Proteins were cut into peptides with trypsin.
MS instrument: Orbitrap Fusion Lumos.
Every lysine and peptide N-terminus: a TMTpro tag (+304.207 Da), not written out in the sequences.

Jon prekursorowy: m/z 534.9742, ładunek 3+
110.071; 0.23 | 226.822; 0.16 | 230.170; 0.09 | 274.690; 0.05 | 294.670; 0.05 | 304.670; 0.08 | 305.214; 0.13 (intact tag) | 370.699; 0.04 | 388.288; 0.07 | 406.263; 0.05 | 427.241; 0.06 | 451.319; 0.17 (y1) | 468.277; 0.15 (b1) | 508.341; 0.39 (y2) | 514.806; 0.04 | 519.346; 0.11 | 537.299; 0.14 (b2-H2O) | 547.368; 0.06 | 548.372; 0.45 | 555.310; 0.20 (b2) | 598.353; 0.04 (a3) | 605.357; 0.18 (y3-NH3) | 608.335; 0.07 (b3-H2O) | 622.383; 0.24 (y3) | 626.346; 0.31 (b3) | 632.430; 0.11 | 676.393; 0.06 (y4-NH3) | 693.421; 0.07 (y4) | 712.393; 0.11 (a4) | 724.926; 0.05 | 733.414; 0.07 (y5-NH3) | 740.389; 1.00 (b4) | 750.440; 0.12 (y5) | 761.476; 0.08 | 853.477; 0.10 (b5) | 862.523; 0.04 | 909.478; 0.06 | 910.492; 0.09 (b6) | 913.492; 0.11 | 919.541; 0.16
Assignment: YSANLGANGK
How sure: 99%
Mods: only the fixed ones
Formula: C58[13C]14H117N15[15N]4O21
Theoretical neutral mass: 1601.9023 Da
Precursor mass error: -0.9 ppm
Observed mass: 1601.901 Da
Probable co-eluting peptide: TLIETGHPK [z=3] - b2 519.346, y2 548.372, b3 632.430, b4 761.476, b5 862.523, b6 919.541